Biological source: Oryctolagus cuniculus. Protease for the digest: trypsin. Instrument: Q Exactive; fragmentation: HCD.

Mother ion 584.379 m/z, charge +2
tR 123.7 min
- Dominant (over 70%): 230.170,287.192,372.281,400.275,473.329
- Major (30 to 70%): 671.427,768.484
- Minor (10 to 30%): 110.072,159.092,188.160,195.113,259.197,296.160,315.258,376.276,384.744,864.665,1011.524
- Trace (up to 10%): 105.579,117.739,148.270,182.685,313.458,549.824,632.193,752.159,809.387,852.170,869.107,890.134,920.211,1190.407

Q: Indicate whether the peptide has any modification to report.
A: Yes. What should be reported: a TMT 6/10/11-plex tag on the N-terminus and a TMT 6/10/11-plex tag on K7.

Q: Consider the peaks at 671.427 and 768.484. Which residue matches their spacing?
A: The gap equals 97.057 and corresponds to proline (P), which has a residue mass of 97.053.

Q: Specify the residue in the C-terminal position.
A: The residue is lysine (K).

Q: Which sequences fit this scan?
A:
1) [+229.1629]-GLPPTPK[+229.1629]: 0.95

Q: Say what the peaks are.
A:
376.276: y1
473.329: y2
671.427: y4
768.484: y5
384.744: y5++
287.192: b1
400.275: b2
259.197: a1
372.281: a2
195.113: internal-PP
296.160: internal-PPT
230.170: intact tag

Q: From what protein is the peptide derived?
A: Mitogen-activated protein kinase kinase kinase kinase (MAP4K3, G1TC63), residues 516 to 522; the same sequence is also encoded elsewhere (other genes: 2).

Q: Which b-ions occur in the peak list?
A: b1 and b2.

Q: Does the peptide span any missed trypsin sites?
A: None present.